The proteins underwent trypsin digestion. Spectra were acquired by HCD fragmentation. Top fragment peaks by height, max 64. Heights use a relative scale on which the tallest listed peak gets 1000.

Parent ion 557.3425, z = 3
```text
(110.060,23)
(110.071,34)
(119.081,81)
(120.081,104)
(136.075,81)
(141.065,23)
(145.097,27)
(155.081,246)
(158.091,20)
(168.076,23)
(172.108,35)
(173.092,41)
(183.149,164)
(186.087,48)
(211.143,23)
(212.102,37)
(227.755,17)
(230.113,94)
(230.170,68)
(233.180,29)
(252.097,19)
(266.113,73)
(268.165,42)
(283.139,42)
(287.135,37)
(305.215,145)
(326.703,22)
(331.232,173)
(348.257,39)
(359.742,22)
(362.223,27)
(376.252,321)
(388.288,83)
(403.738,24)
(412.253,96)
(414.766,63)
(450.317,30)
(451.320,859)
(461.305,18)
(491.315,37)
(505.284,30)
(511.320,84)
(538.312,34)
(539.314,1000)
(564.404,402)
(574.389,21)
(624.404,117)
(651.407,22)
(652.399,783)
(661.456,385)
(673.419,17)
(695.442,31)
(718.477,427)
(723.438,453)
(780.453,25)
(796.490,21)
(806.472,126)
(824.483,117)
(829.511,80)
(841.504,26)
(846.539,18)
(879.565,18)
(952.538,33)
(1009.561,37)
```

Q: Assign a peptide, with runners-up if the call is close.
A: (tmtpro)-AYIATQGPLK(tmtpro), secure

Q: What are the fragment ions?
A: b2 (539.314), y1 (451.320), b3 (652.399), b4 (723.438), y4 (718.477), y2 (564.404), y3 (661.456), b1 (376.252), int(GP) (155.081), y3++ (331.232), int(PL-CO) (183.149), whole tag (305.215), b5-H2O (806.472), a3 (624.404), b5 (824.483), int(TQ) (230.113), a2 (511.320), Imm-Y (136.075), y5-NH3 (829.511), int(QG) (186.087), int(GPL) (268.165), int(QGP) (283.139), int(AT) (173.092), a1 (348.257), int(TQG) (287.135), b7 (1009.561), int(TQ-H2O) (212.102), b6 (952.538), a4 (695.442), int(AT-CO) (145.097), int(PL) (211.143), y4++ (359.742), a5 (796.490), int(QG-CO) (158.091), y5 (846.539)